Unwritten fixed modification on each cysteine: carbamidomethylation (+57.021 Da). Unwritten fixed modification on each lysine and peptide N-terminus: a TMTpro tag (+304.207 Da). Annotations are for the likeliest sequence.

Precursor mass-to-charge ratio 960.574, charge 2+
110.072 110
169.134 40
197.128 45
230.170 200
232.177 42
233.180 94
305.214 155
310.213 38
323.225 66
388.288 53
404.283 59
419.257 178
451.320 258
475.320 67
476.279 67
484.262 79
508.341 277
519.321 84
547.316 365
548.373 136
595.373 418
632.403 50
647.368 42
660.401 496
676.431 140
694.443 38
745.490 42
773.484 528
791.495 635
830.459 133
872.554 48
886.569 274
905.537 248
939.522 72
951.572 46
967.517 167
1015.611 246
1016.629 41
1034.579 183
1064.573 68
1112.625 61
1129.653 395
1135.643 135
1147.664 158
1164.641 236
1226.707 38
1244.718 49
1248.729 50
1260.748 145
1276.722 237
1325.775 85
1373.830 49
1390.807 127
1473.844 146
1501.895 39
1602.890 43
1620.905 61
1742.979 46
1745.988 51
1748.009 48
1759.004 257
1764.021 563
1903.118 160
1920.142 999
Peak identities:
451.320 → y1 +K
508.341 → y2 +G
595.373 → y3 +S
694.443 → y4 +V
791.495 → y5 +P
905.537 → y6 +N
1034.579 → y7 +E
1147.664 → y8 +L
1260.748 → y9 +L
1373.830 → y10 +I
1501.895 → y12 +GA
419.257 → b1 +N
476.279 → b2 +G
547.316 → b3 +A
660.401 → b4 +I
773.484 → b5 +L
886.569 → b6 +L
1015.611 → b7 +E
1129.653 → b8 +N
1226.707 → b9 +P
1325.775 → b10 +V
676.431 → y4-18
1112.625 → b8-17
519.321 → a3
632.403 → a4
745.490 → a5
951.572 → precursor-18^2+
1920.142 → precursor
169.134 → int(PV-28)
197.128 → int(PV)
305.214 → intact tag
ID: NGAILLENPVSGK
Confidence in the match: 99%
PTMs: only the fixed ones
Theoretical neutral mass: 1919.1337 Da
Share of listed intensity explained: 65%
Bond coverage: 12 of 12
Source protein: Junctional adhesion molecule B isoform X1 (JAM2, A0A9F2QYE3)
Location: 171-183
Protein's organism: Python bivittatus
Residues the ladder does not order: none

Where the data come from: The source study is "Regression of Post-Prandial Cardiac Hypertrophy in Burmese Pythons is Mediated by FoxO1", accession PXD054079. The sample derives from Python bivittatus. Experimental condition: material: heart ventricle tissue; mixed: pooled feeding timepoints (TMT multiplex). The proteins had been digested by trypsin. Instrument: Q Exactive HF-X. Fragment m/z values are singly charged equivalents where a charge could be assigned, and as recorded otherwise.